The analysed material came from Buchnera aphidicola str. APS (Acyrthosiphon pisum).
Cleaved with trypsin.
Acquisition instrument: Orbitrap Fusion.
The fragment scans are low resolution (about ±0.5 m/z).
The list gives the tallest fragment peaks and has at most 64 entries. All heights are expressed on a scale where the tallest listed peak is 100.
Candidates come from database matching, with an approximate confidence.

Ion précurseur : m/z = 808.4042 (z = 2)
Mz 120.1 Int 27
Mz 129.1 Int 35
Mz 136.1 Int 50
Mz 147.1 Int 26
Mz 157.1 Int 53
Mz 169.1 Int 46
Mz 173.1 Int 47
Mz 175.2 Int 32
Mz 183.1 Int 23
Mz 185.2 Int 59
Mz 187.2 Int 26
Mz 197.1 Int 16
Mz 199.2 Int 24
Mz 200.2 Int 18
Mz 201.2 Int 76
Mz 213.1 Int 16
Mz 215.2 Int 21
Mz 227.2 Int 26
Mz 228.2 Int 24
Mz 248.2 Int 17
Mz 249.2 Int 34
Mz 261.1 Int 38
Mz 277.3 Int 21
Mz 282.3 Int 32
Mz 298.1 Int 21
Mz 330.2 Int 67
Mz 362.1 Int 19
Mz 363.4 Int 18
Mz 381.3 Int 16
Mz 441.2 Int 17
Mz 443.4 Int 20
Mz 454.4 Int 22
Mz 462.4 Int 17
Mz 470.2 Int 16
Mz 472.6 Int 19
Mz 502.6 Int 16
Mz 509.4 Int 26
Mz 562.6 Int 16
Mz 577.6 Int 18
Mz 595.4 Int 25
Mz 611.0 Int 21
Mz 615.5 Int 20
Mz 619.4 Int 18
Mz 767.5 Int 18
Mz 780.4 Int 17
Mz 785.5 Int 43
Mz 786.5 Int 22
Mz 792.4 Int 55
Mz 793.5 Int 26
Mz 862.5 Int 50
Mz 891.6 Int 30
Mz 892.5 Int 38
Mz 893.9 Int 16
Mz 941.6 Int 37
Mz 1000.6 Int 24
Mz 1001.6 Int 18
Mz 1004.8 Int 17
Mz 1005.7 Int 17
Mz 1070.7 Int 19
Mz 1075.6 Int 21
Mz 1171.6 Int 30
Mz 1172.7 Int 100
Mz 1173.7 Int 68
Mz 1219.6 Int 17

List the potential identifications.
  ALMETEGVYINFTK [99%]

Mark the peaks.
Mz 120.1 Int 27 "imm F"
Mz 129.1 Int 35 "y1-H2O+"
Mz 136.1 Int 50 "imm Y"
Mz 147.1 Int 26 "y1+"
Mz 157.1 Int 53 "a2+"
Mz 169.1 Int 46 "?"
Mz 173.1 Int 47 "?"
Mz 175.2 Int 32 "?"
Mz 183.1 Int 23 "?"
Mz 185.2 Int 59 "b2+"
Mz 187.2 Int 26 "?"
Mz 197.1 Int 16 "?"
Mz 199.2 Int 24 "?"
Mz 200.2 Int 18 "?"
Mz 201.2 Int 76 "?"
Mz 213.1 Int 16 "?"
Mz 215.2 Int 21 "?"
Mz 227.2 Int 26 "?"
Mz 228.2 Int 24 "?"
Mz 248.2 Int 17 "y2+"
Mz 249.2 Int 34 "?"
Mz 261.1 Int 38 "?"
Mz 277.3 Int 21 "?"
Mz 282.3 Int 32 "?"
Mz 298.1 Int 21 "b3-H2O+"
Mz 330.2 Int 67 "?"
Mz 362.1 Int 19 "?"
Mz 363.4 Int 18 "?"
Mz 381.3 Int 16 "?"
Mz 441.2 Int 17 "?"
Mz 443.4 Int 20 "?"
Mz 454.4 Int 22 "?"
Mz 462.4 Int 17 "?"
Mz 470.2 Int 16 "?"
Mz 472.6 Int 19 "?"
Mz 502.6 Int 16 "?"
Mz 509.4 Int 26 "y4+"
Mz 562.6 Int 16 "?"
Mz 577.6 Int 18 "?"
Mz 595.4 Int 25 "?"
Mz 611.0 Int 21 "?"
Mz 615.5 Int 20 "?"
Mz 619.4 Int 18 "?"
Mz 767.5 Int 18 "y6-H2O+"
Mz 780.4 Int 17 "?"
Mz 785.5 Int 43 "y6+"
Mz 786.5 Int 22 "y6+ 13C"
Mz 792.4 Int 55 "?"
Mz 793.5 Int 26 "?"
Mz 862.5 Int 50 "?"
Mz 891.6 Int 30 "?"
Mz 892.5 Int 38 "?"
Mz 893.9 Int 16 "?"
Mz 941.6 Int 37 "y8+"
Mz 1000.6 Int 24 "?"
Mz 1001.6 Int 18 "?"
Mz 1004.8 Int 17 "?"
Mz 1005.7 Int 17 "?"
Mz 1070.7 Int 19 "y9+"
Mz 1075.6 Int 21 "?"
Mz 1171.6 Int 30 "y10+"
Mz 1172.7 Int 100 "?"
Mz 1173.7 Int 68 "?"
Mz 1219.6 Int 17 "?"

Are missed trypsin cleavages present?
None.